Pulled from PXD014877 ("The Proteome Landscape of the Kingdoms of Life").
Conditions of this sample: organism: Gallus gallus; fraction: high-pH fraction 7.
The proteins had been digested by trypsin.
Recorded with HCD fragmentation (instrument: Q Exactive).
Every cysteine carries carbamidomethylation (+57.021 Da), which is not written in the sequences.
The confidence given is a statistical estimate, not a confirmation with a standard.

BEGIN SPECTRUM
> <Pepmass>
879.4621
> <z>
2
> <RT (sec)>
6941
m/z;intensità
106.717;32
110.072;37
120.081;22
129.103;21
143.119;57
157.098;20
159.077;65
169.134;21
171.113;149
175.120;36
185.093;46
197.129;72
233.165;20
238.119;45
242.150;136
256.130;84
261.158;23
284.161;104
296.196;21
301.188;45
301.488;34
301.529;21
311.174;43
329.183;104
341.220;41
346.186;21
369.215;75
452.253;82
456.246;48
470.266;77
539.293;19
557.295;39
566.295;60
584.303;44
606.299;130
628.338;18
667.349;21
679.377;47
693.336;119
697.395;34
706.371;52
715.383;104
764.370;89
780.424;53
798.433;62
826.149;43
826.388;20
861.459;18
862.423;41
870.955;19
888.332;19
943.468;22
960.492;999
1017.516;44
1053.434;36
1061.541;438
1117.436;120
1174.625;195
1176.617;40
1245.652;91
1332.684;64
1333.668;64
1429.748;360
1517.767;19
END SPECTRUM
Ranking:
* GLASPSALTPVASPYGNR | very high, 99%
Mods: none
Monoisotopic mass: 1756.9108 Da
Intensity explained: 81%
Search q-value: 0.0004
Taxon: Gallus gallus
Observed mass: 1756.910 Da
Peak labels: 143.119 = a2, 157.098 = int. SP-CO, 159.077 = int. AS, 169.134 = int. PV-CO, 171.113 = b2, 175.120 = y1, 185.093 = int. SP, 197.129 = int. PV, 238.119 = int. ASP-H2O, 242.150 = b3, 256.130 = int. ASP, 301.188 = a4, 311.174 = b4-H2O, 329.183 = b4, 346.186 = y3, 369.215 = int. LASP, 452.253 = int. PVASP, 470.266 = int. PSALT, 566.295 = b7-H2O, 584.303 = b7, 606.299 = y5, 679.377 = b8-H2O, 693.336 = y6, 697.395 = b8, 706.371 = y14-H2O++, 715.383 = y14++, 764.370 = y7, 780.424 = b9-H2O, 798.433 = b9, 870.955 = p-NH3++, 943.468 = y9-NH3, 960.492 = y9, 1061.541 = y10, 1174.625 = y11, 1245.652 = y12, 1332.684 = y13, 1429.748 = y14